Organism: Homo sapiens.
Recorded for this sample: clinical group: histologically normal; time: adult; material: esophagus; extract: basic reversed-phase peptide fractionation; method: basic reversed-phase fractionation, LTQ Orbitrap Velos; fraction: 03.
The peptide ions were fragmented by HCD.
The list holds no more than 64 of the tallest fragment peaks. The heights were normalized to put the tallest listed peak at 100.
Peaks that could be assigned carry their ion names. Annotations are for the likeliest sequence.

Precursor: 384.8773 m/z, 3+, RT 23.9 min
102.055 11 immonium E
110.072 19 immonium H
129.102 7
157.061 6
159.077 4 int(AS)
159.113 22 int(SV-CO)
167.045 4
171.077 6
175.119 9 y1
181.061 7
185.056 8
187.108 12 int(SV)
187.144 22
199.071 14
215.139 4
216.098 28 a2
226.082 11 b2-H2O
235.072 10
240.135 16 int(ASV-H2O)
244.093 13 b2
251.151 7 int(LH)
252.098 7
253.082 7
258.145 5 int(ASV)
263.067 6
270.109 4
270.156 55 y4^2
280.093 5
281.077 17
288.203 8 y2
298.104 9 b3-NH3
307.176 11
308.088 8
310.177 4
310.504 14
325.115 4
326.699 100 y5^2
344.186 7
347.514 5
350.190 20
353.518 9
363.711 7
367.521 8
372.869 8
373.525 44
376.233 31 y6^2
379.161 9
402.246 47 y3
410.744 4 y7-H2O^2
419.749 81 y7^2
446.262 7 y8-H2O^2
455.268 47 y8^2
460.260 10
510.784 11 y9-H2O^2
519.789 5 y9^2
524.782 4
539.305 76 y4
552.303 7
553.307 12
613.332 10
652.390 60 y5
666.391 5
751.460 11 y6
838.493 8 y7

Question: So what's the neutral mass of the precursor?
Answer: 1151.610 Da; that is (m/z − 1.00728) times 3.

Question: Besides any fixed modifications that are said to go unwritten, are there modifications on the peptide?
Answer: The answer is no.

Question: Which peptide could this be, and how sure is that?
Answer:
- NEASVLHNLR - 99%

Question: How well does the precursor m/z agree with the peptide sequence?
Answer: Against the calculated m/z of 384.8755, the error is +4.6 ppm.

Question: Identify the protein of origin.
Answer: Myosin-11 (MYH11, P35749), residues 97 to 106; it is shared, with other genes numbering 2.